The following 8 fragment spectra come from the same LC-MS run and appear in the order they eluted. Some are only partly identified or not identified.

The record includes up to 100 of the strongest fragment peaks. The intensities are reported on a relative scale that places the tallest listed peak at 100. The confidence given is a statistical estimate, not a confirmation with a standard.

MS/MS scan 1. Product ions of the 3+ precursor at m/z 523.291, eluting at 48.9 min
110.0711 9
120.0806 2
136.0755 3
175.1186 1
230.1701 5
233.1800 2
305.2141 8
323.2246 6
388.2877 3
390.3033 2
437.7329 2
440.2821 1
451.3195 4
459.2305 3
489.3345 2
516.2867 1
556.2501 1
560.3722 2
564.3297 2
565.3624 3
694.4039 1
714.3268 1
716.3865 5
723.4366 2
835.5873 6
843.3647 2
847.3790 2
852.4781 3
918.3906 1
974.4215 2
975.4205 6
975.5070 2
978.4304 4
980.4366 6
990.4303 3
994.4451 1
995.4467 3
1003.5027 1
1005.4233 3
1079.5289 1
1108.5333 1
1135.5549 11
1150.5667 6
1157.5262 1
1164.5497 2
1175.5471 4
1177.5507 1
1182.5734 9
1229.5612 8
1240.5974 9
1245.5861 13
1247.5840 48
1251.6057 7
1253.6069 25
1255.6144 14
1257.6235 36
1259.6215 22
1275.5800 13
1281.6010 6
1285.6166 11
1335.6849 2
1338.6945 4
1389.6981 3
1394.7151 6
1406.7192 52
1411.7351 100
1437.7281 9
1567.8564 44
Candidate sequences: {"[TMTpro]-IAAYEEGGK[TMTpro] and a sodium ion in place of a proton (+21.982 Da), position not fixed by the fragments": "40%", "anything else": "60%"}
Observed mass: 1566.851 Da
Matched peaks: 136.0755 Y immonium; 305.2141 intact tag; 390.3033 a1; 451.3195 y1; 489.3345 b2; 560.3722 b3; 565.3624 y3; 716.3865 y4; 723.4366 b4; 852.4781 b5; 975.5070 a6; 1003.5027 b6; 1079.5289 y7; 1150.5667 y8; 1567.8564 prec

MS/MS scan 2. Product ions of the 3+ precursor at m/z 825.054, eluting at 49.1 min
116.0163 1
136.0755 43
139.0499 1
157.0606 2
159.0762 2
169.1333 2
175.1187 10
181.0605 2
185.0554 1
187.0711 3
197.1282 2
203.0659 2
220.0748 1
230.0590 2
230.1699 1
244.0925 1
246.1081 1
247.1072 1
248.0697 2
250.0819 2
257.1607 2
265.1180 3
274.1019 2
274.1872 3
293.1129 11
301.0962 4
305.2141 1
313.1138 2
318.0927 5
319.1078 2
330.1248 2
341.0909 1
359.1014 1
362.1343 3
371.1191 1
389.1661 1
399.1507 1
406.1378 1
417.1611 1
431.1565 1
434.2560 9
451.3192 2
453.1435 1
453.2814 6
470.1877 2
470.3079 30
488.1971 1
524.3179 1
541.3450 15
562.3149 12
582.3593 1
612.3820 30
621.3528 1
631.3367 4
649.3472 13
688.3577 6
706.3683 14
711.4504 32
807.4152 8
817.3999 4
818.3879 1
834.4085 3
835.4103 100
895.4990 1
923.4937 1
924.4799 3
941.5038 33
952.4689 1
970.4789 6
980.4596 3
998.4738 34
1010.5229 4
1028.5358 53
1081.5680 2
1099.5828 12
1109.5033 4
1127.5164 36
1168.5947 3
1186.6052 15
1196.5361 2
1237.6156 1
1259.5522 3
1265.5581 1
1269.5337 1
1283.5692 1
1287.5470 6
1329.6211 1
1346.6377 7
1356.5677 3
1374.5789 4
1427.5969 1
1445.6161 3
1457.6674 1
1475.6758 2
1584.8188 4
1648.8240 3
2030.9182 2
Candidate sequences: {"[TMTpro]-EQSGEYEC[Carbamidomethyl]SASN[Deamidated]DVAAPVVR": "95%"}
Explained intensity: 92% | Source protein: Neurotrimin (Ntm, Q62718) | Taxon: Rattus norvegicus | Observed mass: 2472.140 Da
Matched peaks: 136.0755 Y immonium; 159.0762 int(SA); 169.1333 int(PV-CO); 175.1187 y1; 185.0554 int(SN[Deamidated]-H2O); 187.0711 int(GE); 197.1282 int(PV); 203.0659 int(SN[Deamidated]); 220.0748 int(C[Carbamidomethyl]S-CO); 230.0590 int(C[Carbamidomethyl]S-H2O); 246.1081 int(SAS); 248.0697 int(C[Carbamidomethyl]S); 257.1607 y2-NH3; 265.1180 int(EY-CO); 274.1019 int(SGE); 274.1872 y2; 293.1129 int(EY); 301.0962 int(C[Carbamidomethyl]SA-H2O); 305.2141 intact tag; 318.0927 int(SN[Deamidated]D); 319.1078 int(C[Carbamidomethyl]SA); 406.1378 int(C[Carbamidomethyl]SAS); 417.1611 int(SN[Deamidated]DV); 434.2560 b1; 453.1435 int(YEC[Carbamidomethyl]); 453.2814 y4-NH3; 470.3079 y4; 524.3179 y5-NH3; 541.3450 y5; 562.3149 b2; 612.3820 y6; 621.3528 a3; 631.3367 b3-H2O; 649.3472 b3; 688.3577 b4-H2O; 706.3683 b4; 711.4504 y7; 807.4152 a5; 817.3999 b5-H2O; 818.3879 b5-NH3; 835.4103 b5; 923.4937 y9-H2O; 924.4799 y9-NH3; 941.5038 y9; 970.4789 a6; 980.4596 b6-H2O; 998.4738 b6; 1010.5229 y10-H2O; 1028.5358 y10; 1081.5680 y11-H2O; 1099.5828 y11; 1109.5033 b7-H2O; 1127.5164 b7; 1168.5947 y12-H2O; 1186.6052 y12; 1259.5522 a8; 1269.5337 b8-H2O; 1287.5470 b8; 1346.6377 y13; 1356.5677 b9-H2O; 1374.5789 b9; 1427.5969 b10-H2O; 1445.6161 b10; 1457.6674 y14-H2O; 1475.6758 y14

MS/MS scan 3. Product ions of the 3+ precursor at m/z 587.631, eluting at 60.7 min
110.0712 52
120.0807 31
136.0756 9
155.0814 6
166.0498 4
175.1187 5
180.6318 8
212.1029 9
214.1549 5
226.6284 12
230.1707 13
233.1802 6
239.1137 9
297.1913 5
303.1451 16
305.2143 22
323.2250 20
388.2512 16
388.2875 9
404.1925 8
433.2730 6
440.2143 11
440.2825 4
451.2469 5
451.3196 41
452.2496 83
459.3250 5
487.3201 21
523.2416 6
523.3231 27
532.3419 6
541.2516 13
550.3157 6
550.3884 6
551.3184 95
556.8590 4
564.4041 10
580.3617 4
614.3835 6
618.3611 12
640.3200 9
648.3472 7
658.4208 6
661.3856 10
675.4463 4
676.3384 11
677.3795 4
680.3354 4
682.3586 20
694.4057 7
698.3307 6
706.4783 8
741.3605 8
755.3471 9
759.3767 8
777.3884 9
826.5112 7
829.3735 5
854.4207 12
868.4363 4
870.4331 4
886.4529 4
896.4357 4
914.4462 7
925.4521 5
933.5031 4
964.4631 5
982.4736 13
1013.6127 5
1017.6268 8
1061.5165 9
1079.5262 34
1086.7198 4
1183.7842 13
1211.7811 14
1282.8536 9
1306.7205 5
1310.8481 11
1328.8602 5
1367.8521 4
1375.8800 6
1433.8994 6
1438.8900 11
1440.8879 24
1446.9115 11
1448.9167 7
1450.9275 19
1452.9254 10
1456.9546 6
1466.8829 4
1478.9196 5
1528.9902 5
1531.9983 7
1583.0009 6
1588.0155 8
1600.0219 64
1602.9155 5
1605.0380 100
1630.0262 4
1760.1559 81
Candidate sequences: {"[TMTpro]-M[Oxidation]VMPGGIDVHTHF": "99%"}
Explained intensity: 38% | Source protein: Dihydropyrimidinase-related protein 3 (Dpysl3, Q62952) | Taxon: Rattus norvegicus | Observed mass: 1759.871 Da | Termini: one end was not made by the enzyme
Matched peaks: 110.0712 H immonium; 120.0807 F immonium; 212.1029 int(PGG); 303.1451 y2; 305.2143 intact tag; 404.1925 y3; 440.2143 int(PGGID); 452.2496 b1; 487.3201 b2-CH4SO; 523.2416 y4-H2O; 523.3231 a2; 541.2516 y4; 551.3184 b2; 618.3611 b3-CH4SO; 640.3200 y5; 682.3586 b3; 755.3471 y6; 868.4363 y7; 925.4521 y8; 964.4631 y9-H2O; 982.4736 y9; 1061.5165 y10-H2O; 1079.5262 y10

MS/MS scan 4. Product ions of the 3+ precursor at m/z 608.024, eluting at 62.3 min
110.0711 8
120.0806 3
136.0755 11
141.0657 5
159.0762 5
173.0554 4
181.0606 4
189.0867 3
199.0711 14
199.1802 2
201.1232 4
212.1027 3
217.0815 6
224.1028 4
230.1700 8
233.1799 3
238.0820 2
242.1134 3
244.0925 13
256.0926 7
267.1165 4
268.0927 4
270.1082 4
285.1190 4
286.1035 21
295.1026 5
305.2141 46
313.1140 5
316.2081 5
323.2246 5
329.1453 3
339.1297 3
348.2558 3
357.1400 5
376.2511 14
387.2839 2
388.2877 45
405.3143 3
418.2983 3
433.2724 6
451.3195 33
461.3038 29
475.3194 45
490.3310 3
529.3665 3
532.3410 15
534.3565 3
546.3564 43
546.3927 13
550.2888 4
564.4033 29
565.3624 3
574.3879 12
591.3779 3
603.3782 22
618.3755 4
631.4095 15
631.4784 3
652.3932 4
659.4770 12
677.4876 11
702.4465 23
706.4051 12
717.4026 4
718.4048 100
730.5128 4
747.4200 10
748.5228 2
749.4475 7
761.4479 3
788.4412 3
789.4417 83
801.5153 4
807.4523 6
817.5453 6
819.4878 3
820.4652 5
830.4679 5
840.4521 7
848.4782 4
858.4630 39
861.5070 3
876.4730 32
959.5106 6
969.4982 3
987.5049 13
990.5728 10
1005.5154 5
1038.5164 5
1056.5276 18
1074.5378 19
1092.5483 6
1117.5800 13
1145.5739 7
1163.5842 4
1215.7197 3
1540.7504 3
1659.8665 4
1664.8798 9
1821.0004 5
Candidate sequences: none found
Observed mass: 1821.050 Da

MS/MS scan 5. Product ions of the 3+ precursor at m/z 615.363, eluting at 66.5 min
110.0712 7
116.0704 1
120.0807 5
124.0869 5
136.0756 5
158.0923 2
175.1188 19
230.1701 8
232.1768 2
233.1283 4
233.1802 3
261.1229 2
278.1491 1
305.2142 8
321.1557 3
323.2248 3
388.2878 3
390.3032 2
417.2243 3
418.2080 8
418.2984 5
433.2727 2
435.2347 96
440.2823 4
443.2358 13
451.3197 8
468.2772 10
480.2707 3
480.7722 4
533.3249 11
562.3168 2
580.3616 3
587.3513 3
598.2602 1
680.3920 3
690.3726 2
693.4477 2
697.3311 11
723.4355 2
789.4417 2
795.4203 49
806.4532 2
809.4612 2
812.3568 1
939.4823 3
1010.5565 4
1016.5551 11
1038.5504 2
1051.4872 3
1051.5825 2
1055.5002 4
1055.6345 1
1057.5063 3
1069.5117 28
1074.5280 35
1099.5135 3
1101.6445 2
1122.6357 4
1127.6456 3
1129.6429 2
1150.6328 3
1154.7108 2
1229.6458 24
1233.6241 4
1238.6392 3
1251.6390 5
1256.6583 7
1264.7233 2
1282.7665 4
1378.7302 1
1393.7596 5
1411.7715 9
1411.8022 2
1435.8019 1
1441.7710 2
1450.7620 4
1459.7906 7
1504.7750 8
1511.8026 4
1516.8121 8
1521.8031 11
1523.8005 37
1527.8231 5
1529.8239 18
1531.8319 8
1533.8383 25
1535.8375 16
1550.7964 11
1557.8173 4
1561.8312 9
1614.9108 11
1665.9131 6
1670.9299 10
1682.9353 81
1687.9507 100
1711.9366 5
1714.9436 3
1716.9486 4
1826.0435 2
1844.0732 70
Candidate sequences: not identified
Observed mass: 1843.067 Da

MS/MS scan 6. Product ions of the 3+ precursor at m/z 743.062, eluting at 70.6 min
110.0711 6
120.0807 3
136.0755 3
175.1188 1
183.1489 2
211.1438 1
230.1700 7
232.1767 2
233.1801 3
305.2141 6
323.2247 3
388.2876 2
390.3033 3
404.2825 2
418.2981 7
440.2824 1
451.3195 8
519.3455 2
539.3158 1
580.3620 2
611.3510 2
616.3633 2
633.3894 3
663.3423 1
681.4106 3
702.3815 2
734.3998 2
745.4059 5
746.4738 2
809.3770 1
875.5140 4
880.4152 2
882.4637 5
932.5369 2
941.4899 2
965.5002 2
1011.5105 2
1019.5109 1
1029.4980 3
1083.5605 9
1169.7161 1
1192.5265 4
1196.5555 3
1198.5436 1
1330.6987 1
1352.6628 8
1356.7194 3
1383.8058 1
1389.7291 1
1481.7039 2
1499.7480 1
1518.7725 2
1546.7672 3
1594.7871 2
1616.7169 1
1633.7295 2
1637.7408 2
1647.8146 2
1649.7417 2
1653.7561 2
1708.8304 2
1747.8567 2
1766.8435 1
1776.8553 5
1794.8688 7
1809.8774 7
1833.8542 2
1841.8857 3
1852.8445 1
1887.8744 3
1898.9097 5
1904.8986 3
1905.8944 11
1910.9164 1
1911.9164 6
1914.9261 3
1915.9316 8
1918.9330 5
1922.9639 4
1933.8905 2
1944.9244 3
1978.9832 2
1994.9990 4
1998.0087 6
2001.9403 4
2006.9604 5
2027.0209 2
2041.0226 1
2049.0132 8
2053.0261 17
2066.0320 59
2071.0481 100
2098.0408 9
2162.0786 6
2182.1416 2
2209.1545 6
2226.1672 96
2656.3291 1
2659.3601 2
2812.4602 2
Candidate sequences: unidentified
Observed mass: 2226.164 Da

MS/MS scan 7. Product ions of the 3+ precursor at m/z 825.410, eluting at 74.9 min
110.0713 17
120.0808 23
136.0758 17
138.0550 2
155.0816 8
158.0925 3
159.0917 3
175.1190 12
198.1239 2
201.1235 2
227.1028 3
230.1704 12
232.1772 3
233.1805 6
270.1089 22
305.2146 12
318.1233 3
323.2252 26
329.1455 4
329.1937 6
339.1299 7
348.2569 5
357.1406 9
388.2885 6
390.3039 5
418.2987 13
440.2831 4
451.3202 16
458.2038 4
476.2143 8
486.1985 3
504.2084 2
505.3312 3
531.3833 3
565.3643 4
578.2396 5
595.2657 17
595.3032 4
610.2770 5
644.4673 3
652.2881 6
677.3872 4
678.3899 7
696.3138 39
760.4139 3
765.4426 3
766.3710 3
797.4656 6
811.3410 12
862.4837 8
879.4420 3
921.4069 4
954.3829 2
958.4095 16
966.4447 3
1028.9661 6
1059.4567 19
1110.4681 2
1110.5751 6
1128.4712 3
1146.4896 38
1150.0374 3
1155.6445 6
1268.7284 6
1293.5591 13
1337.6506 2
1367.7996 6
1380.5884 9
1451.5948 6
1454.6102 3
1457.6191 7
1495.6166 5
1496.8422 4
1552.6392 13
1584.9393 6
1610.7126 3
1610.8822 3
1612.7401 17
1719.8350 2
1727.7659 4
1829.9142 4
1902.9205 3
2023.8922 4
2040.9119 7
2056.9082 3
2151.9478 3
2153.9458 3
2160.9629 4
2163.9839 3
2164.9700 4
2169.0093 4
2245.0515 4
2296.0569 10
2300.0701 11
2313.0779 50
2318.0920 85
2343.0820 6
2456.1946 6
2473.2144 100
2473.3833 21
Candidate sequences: no reliable match
Observed mass: 2473.208 Da

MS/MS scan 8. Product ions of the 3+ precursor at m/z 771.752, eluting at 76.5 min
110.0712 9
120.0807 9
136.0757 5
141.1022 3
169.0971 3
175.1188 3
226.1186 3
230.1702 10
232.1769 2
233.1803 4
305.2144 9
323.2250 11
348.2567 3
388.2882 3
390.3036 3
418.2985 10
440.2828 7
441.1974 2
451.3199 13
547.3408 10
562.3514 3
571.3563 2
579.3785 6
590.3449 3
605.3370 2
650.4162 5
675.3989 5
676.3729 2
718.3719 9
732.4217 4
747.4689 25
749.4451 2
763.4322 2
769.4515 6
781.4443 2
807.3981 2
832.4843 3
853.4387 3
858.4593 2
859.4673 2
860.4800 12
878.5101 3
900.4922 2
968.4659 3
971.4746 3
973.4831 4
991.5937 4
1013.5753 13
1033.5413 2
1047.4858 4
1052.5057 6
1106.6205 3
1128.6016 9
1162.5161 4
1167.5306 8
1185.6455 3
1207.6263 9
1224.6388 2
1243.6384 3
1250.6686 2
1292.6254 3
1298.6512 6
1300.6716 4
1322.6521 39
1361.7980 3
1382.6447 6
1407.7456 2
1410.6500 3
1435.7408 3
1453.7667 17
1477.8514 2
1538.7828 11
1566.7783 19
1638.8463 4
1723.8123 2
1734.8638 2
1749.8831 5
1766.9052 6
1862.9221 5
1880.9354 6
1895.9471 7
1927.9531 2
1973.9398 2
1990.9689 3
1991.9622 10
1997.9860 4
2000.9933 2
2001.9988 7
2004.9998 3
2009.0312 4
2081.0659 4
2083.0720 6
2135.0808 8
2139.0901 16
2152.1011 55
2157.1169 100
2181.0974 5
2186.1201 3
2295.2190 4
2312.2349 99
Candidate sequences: {"[TMTpro]-LEQGQPIDDLMPAQK[TMTpro] and a sodium ion in place of a proton (+21.982 Da), position not fixed by the fragments": "90%"}
Source protein: Creatine kinase B-type (Ckb, P07335) | Taxon: Rattus norvegicus | Observed mass: 2312.234 Da
Matched peaks: 305.2144 intact tag; 390.3036 a1; 418.2985 b1; 451.3199 y1; 547.3408 b2; 562.3514 y2-NH3; 579.3785 y2; 650.4162 y3; 675.3989 b3; 732.4217 b4; 747.4689 y4; 832.4843 a5; 860.4800 b5; 878.5101 y5; 991.5937 y6; 1128.6016 y7; 1185.6455 b8; 1243.6384 y8; 1322.6521 b9; 1407.7456 a10; 1435.7408 b10; 1453.7667 y10; 1538.7828 a11; 1566.7783 b11; 1638.8463 y12; 1734.8638 b13; 1749.8831 y13-NH3; 1766.9052 y13; 1862.9221 b14; 1895.9471 y14

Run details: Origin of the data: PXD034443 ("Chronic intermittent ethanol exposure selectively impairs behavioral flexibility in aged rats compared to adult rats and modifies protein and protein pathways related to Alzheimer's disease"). The sample under study is from Rattus norvegicus. Cleaved with trypsin. Measured on Q Exactive HF.